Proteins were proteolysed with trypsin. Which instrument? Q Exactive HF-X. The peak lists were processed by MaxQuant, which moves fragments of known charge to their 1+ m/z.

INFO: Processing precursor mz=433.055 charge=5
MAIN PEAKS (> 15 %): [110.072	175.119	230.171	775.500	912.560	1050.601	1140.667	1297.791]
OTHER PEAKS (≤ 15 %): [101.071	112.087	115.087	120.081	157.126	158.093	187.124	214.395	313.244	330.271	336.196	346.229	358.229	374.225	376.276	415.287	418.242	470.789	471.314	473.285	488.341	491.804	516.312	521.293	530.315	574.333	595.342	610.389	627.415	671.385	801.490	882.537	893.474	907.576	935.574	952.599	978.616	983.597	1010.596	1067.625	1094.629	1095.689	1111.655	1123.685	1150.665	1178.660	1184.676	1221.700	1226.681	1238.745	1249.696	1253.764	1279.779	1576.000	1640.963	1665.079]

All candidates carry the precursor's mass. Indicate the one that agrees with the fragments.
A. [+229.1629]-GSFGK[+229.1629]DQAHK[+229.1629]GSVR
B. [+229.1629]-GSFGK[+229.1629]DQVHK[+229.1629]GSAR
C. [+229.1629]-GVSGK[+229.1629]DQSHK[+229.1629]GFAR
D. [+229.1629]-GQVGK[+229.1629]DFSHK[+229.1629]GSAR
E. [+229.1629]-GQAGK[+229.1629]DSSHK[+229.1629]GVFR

A; [+229.1629]-GSFGK[+229.1629]DQAHK[+229.1629]GSVR. The b and y ion matches total 14 for A, 10 for B, 3 for C, 1 for D and 3 for E.

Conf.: almost certain
Peak identities: 175.119 -> y(1) +R; 418.242 -> y(4) +GSV; 775.500 -> y(5) +K[+229.1629]; 912.560 -> y(6) +H; 983.597 -> y(7) +A; 1111.655 -> y(8) +Q; 1226.681 -> y(9) +D; 1640.963 -> y(11) +GK[+229.1629]; 374.225 -> b(2) +[+229.1629]-GS; 521.293 -> b(3) +F; 935.574 -> b(5) +GK[+229.1629]; 1050.601 -> b(6) +D; 1178.660 -> b(7) +Q; 1249.696 -> b(8) +A; 158.093 -> y(1)-NH3; 1094.629 -> y(8)-NH3; 346.229 -> a(2); 907.576 -> a(5); 1150.665 -> a(7); 1221.700 -> a(8); 415.287 -> GK[+229.1629] internal; 530.315 -> GK[+229.1629]D internal; 101.071 -> imm Q; 110.072 -> imm H; 112.087 -> imm R-NH3; 120.081 -> imm F; 230.171 -> whole tag